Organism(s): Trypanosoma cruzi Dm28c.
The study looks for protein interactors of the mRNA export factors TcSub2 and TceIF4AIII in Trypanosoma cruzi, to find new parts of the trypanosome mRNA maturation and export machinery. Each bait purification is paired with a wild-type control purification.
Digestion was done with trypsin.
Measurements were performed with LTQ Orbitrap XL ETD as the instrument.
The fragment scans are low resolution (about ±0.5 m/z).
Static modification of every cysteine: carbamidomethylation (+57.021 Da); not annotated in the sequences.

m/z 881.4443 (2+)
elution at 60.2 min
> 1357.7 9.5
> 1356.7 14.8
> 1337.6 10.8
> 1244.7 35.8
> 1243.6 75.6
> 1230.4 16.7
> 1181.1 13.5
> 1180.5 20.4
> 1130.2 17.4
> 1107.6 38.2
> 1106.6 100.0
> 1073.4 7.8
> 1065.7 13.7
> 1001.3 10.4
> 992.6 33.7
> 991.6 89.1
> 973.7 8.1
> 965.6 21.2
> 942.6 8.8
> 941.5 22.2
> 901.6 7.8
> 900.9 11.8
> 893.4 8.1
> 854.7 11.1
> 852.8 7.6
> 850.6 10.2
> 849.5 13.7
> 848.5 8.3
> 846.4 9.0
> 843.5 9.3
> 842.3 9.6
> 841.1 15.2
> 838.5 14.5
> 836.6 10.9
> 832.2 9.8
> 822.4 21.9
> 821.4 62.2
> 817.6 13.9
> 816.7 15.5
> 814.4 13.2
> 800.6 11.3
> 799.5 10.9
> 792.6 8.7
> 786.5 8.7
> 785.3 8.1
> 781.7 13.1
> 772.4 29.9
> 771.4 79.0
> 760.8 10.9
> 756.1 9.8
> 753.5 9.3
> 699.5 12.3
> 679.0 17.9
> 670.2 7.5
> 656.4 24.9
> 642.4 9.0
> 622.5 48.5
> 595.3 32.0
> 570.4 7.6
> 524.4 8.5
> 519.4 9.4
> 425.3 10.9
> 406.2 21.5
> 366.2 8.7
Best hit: [+42.0106]-SLYLHDLGPEAVSYR
Match confidence: firm, 99%
Elemental formula: C80H120N20O25; Theoretical neutral mass: 1760.8733 Da; Matched intensity: 64%; Cleavages seen: 8 of 14; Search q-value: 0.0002; Source protein: CRAL-TRIO domain-containing protein (TCDM_05550, V5BN26); Taxon: Trypanosoma cruzi; Observed mass: 1760.874 Da
Assigned peaks: 425.3 (y3 +SYR); 524.4 (y4 +V); 595.3 (y5 +A); 821.4 (y7 +PE); 991.6 (y9 +LG); 1106.6 (y10 +D); 1243.6 (y11 +H); 622.5 (y11(2+)); 1356.7 (y12 +L); 679.0 (y12(2+)); 406.2 (b3 +[+42.0106]-SLY); 519.4 (b4 +L); 656.4 (b5 +H); 771.4 (b6 +D); 941.5 (b8 +LG); 1337.6 (b12); 753.5 (b6-18); 772.4 (b6+i); 822.4 (y7+i); 942.6 (b8+i); 992.6 (y9+i); 1107.6 (y10+i); 1244.7 (y11+i); 1357.7 (y12+i)